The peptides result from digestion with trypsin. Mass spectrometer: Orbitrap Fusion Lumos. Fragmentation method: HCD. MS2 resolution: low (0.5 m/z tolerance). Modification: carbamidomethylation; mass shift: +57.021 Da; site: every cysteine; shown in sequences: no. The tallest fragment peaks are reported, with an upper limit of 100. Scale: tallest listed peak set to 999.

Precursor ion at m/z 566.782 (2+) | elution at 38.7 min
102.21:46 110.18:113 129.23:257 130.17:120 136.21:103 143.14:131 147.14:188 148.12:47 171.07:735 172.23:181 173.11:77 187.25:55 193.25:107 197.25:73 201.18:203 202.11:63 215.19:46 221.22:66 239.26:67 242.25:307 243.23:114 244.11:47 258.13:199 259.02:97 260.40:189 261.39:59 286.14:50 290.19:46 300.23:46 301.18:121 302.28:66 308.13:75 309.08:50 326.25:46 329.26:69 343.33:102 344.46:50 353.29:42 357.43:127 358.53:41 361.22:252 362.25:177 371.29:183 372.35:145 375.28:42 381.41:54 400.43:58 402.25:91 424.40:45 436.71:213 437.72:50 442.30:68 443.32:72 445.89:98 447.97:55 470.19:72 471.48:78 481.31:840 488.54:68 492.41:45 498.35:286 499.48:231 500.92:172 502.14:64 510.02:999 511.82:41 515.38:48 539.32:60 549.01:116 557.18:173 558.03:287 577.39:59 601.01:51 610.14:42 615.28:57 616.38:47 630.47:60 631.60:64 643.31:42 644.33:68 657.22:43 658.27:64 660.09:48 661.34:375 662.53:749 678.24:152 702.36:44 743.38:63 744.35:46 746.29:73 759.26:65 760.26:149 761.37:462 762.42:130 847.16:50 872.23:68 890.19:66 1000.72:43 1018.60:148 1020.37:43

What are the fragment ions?
147.14: y1 +K; 260.40: y2 +L; 510.02: y11++; 171.07: b2 +LG; 286.14: b3 +D; 242.25: y2-H2O; 300.23: y3-NH3; 615.28: y6-NH3; 702.36: y7-NH3; 143.14: a2; 258.13: a3

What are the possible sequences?
LGDAGSGEEGLK (prob. 95%)

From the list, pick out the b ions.
b2 and b3.

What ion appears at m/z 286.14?
Peak at m/z 286.14, assigned b3: the first 3 residues (LGD), charge 1+.

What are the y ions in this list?
y1, y2 and y11.